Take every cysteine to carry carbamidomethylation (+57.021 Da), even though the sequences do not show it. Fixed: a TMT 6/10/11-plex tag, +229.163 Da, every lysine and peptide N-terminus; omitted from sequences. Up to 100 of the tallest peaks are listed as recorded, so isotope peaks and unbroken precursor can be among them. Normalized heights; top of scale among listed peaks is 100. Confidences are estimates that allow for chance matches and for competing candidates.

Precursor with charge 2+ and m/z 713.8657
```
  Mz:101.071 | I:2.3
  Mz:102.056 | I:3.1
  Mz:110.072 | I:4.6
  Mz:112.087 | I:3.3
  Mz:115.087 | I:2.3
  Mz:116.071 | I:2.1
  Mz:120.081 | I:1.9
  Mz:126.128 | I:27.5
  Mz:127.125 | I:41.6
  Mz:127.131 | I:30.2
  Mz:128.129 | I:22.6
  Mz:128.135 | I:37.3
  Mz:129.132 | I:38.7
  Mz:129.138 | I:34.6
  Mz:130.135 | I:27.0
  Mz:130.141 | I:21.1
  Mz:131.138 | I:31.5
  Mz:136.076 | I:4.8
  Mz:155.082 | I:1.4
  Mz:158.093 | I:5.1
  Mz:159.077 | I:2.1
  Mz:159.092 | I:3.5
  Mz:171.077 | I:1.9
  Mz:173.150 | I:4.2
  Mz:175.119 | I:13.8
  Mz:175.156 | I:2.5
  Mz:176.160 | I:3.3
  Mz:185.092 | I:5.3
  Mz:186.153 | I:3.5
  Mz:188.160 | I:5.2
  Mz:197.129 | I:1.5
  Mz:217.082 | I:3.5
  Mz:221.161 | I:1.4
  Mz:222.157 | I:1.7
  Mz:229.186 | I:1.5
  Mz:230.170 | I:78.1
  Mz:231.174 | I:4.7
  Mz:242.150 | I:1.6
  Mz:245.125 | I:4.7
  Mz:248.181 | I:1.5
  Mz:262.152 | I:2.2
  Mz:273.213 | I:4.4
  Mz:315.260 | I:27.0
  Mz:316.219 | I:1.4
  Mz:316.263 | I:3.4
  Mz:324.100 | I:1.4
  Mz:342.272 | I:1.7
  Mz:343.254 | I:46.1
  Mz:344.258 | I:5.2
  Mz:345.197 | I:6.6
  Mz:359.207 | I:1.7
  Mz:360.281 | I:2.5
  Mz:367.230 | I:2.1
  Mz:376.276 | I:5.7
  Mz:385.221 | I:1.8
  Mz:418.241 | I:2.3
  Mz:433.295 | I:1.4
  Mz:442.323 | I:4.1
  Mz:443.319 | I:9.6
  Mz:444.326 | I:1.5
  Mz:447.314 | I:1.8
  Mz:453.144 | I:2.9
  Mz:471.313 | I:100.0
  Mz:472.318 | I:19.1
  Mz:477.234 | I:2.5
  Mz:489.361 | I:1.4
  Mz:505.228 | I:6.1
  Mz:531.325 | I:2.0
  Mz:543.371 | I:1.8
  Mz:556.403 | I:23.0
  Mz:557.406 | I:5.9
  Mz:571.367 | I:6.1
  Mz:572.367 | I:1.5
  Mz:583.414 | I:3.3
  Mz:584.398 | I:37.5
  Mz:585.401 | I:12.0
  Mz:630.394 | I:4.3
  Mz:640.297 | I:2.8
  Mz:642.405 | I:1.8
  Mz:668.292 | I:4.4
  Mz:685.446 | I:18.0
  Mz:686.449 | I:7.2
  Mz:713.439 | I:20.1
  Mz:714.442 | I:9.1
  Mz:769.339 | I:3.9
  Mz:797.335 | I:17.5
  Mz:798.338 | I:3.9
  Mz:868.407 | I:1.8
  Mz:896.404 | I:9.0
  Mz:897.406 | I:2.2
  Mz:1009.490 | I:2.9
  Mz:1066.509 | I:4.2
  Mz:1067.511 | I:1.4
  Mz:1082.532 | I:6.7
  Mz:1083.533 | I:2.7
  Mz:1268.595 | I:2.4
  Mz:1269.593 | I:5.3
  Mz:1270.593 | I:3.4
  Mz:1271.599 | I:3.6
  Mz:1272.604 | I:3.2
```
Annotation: 175.12 (y1) | 262.15 (y2) | 418.24 (y4) | 531.33 (y5) | 630.39 (y6) | 1082.53 (y9) | 345.20 (b1) | 505.23 (b2) | 668.29 (b3) | 797.34 (b4) | 896.40 (b5) | 1009.49 (b6) | 1066.51 (b7) | 158.09 (y1-NH3) | 245.13 (y2-NH3) | 477.23 (a2) | 640.30 (a3) | 769.34 (a4) | 868.41 (a5) | 102.06 (immonium E) | 112.09 (immonium R-NH3) | 136.08 (immonium Y) | 230.17 (tag ion) | 126.13 (reporter ion) | 127.13 (reporter ion) | 127.13 (reporter ion) | 128.13 (reporter ion) | 128.14 (reporter ion) | 129.13 (reporter ion) | 129.14 (reporter ion) | 130.14 (reporter ion) | 130.14 (reporter ion) | 131.14 (reporter ion) | 231.17 (tag ion 13C) | 798.34 (b4 13C) | 897.41 (b5 13C) | 1067.51 (b7 13C) | 1083.53 (y9 13C)
Sequence: DCYEVLGVSR (almost certain, 99%)
Mods: only the fixed ones
Formula: C58[13C]4H100N15[15N]O20S
Theoretical neutral mass: 1425.7125 Da
Mass error: +3.0 ppm
Matched intensity: 52%
Backbone bonds with an ion: 9 of 9
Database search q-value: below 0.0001
Order taken from the database: none

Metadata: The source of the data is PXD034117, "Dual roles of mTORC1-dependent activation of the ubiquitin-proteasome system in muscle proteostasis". Organism(s): Mus musculus. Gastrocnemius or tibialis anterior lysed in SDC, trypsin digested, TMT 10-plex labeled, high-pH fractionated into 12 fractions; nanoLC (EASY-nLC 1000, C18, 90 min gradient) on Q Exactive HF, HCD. Sample conditions: material: skeletal muscle. The protein sample was treated with trypsin for digestion. Analysis was carried out on Q Exactive HF.